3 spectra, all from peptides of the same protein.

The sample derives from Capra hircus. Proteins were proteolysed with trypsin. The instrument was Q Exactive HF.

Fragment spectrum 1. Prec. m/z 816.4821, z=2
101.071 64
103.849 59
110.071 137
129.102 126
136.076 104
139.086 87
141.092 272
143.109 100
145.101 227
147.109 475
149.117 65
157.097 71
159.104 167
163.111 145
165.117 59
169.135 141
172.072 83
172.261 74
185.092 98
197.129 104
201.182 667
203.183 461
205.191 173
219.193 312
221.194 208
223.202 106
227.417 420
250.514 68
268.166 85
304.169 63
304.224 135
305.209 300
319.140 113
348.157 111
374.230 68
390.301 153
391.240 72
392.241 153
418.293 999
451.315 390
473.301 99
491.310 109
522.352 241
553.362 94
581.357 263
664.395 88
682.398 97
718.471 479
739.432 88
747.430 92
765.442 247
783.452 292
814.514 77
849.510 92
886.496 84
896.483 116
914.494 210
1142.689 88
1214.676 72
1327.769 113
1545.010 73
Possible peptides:
#1 [iTRAQ8plex]-LYTTMPVAK[iTRAQ8plex]: 0.99
Assigned peaks: [(418.293, "b1"), (718.471, "y4"), (451.315, "y1"), (305.209, "tag ion"), (783.452, "b4"), (581.357, "b2"), (765.442, "b4-18"), (522.352, "y2"), (914.494, "b5"), (390.301, "a1"), (896.483, "b5-18"), (136.076, "imm(Y)"), (682.398, "b3"), (553.362, "a2"), (849.510, "y5"), (664.395, "b3-18"), (268.166, "int PVA"), (886.496, "a5"), (1214.676, "y8")]

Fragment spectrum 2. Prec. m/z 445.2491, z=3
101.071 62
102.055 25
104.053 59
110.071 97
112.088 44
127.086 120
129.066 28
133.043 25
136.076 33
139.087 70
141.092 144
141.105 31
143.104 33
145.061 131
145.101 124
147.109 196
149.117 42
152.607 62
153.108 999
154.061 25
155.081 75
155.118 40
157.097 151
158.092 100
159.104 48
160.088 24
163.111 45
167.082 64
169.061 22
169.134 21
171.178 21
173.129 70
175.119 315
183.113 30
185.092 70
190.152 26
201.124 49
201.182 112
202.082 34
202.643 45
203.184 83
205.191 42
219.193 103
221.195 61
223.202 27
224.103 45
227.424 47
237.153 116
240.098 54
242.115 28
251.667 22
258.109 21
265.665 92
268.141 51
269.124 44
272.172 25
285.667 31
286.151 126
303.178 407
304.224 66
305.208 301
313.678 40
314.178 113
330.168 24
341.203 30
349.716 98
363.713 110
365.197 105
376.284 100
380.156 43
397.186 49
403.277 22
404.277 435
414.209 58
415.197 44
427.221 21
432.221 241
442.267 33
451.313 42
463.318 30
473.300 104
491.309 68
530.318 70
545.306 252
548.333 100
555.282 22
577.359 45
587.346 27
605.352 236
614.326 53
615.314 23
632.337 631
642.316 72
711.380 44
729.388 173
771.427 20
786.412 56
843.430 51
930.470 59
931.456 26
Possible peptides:
#1 [iTRAQ8plex]-VSGGPSLEQR: 0.99
Assigned peaks: [(632.337, "y5"), (404.277, "b1"), (303.178, "y2"), (175.119, "y1"), (545.306, "y4"), (432.221, "y3"), (605.352, "b4"), (729.388, "y6"), (157.097, "int PS-28"), (145.061, "int SG"), (286.151, "y2-17"), (127.086, "int GP-28"), (365.197, "y6^2"), (473.300, "b2-18"), (158.092, "y1-17"), (548.333, "b3"), (376.284, "a1"), (155.081, "int GP"), (530.318, "b3-18"), (173.129, "int SL-28"), (185.092, "int PS"), (491.309, "b2"), (167.082, "int PS-18"), (101.071, "imm(Q)"), (930.470, "y9"), (414.209, "y3-18"), (786.412, "y7"), (240.098, "int EQ-18"), (614.326, "y5-18"), (843.430, "y8"), (201.124, "int SL"), (224.103, "int GPS-18"), (577.359, "a4"), (711.380, "y6-18"), (415.197, "y3-17"), (112.088, "imm(R-17)"), (202.082, "int SGG"), (463.318, "a2"), (183.113, "int SL-18"), (242.115, "int GPS"), (587.346, "b4-18"), (102.055, "imm(E)"), (330.168, "int SLE"), (615.314, "y5-17"), (427.221, "int PSLE"), (258.109, "int EQ"), (771.427, "b6-18")]

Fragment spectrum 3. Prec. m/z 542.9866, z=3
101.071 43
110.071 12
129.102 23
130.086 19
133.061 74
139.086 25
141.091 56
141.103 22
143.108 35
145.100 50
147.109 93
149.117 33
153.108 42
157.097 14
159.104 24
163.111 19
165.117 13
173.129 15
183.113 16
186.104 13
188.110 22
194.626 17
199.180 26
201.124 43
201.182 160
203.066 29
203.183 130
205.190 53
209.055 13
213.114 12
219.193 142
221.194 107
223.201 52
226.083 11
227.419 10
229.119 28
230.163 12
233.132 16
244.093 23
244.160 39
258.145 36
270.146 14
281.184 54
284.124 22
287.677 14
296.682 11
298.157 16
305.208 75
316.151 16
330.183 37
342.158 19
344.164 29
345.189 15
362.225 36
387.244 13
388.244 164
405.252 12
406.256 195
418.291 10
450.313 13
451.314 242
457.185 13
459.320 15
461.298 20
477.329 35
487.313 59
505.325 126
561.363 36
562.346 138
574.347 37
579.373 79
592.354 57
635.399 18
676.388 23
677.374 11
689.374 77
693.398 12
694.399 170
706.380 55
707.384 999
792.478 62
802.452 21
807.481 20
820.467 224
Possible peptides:
#1 [iTRAQ8plex]-TVSDLIDQK[iTRAQ8plex]: 0.99
Assigned peaks: [(707.384, "b4"), (451.314, "y1"), (820.467, "b5"), (406.256, "b1"), (694.399, "y3"), (562.346, "y2-17"), (505.325, "b2"), (579.373, "y2"), (689.374, "b4-18"), (305.208, "tag ion"), (487.313, "b2-18"), (592.354, "b3"), (101.071, "imm(Q)"), (574.347, "b3-18"), (561.363, "y2-18"), (477.329, "a2"), (203.066, "int SD"), (676.388, "y3-18"), (802.452, "b5-18"), (807.481, "y4"), (677.374, "y3-17")]

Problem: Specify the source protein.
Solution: Eukaryotic translation initiation factor 3 subunit L (EIF3L, A0A8C2SG83).

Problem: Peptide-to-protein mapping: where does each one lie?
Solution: TVSDLIDQK (62-70), VSGGPSLEQR (144-153), LYTTMPVAK (466-474).

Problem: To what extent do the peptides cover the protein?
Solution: 28 of 566 amino acid residues (5%).